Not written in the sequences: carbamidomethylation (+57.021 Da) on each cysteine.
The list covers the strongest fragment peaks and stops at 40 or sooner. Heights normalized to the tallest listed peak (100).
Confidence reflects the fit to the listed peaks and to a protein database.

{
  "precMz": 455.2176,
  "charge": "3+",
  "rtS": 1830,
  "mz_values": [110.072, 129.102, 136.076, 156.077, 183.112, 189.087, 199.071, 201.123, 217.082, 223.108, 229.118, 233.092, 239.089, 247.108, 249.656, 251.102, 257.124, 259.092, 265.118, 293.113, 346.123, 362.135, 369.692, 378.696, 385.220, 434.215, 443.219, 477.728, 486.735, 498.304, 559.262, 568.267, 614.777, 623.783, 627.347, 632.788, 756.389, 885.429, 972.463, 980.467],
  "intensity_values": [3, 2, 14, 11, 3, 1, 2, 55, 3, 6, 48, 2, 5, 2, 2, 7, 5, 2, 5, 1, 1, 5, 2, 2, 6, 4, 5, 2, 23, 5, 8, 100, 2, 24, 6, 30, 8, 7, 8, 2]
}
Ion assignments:
y1+: 156.077
y2+: 257.124
y3+: 385.220
y4+: 498.304
y4++: 249.656
y5+: 627.347
y6+: 756.389
y6++: 378.696
y7+: 885.429
y7++: 443.219
y8+: 972.463
y8++: 486.735
y9++: 568.267
y10++: 632.788
b2+: 229.118
y6-H2O++: 369.692
y7-H2O++: 434.215
y8-H2O++: 477.728
y9-H2O++: 559.262
y10-H2O++: 623.783
a2+: 201.123
int SE-CO: 189.087
int SE-H2O: 199.071
int SE: 217.082
int YS-CO: 223.108
int YS-H2O: 233.092
int YS: 251.102
int EE: 259.092
int EY-CO: 265.118
int EY: 293.113
int SEE: 346.123
imm. H: 110.072
imm. Y: 136.076
Best candidate: VEYSEEELKTH, 0.99
PTMs: none
Share of listed intensity explained: 95%
Bond coverage: 10 of 10
Source protein: X-ray repair cross-complementing protein 6 (XRCC6, P12956)
Location: 557-567
Protein's organism: Homo sapiens
Observed mass: 1362.631 Da
Order taken from the database: none

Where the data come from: The specimen is from Homo sapiens. Note that fragmentation was by HCD.